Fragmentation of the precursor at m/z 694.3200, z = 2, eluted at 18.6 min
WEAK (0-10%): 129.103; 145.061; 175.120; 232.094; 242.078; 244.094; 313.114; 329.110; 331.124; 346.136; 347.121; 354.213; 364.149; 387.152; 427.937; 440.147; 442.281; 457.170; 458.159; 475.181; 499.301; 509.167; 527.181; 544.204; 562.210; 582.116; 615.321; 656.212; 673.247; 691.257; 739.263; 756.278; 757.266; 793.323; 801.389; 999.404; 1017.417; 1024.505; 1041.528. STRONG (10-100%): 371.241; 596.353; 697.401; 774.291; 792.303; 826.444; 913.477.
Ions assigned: 596.35 y6, 371.24 y3, 697.40 y7, 913.48 y9, 826.44 y8, 774.29 b8-H2O, 792.30 b8, 475.18 b5, 175.12 y1, 347.12 b4, 329.11 b4-H2O, 1017.42 b11, 999.40 b11-H2O, 457.17 b5-H2O, 1041.53 y10, 562.21 b6, 673.25 b7-H2O, 499.30 y5, 331.12 SDQ internal, 1024.51 y10-NH3, 232.09 b3, 442.28 y4, 544.20 b6-H2O, 691.26 b7, 145.06 b2, 313.11 SDQ-H2O internal, 244.09 DQ internal, 354.21 y3-NH3
Candidate peptides: {"SGSDQSETPGAPVR": "strong"}
Modified residues: none
Monoisotopic mass: 1386.6375 Da
Error: -8.7 ppm
Share of listed intensity explained: 87%
Bond coverage: 11 of 13
Organism: Homo sapiens
Precursor neutral mass: 1386.625 Da

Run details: Sampled organism(s): Homo sapiens. Fragmentation type: HCD.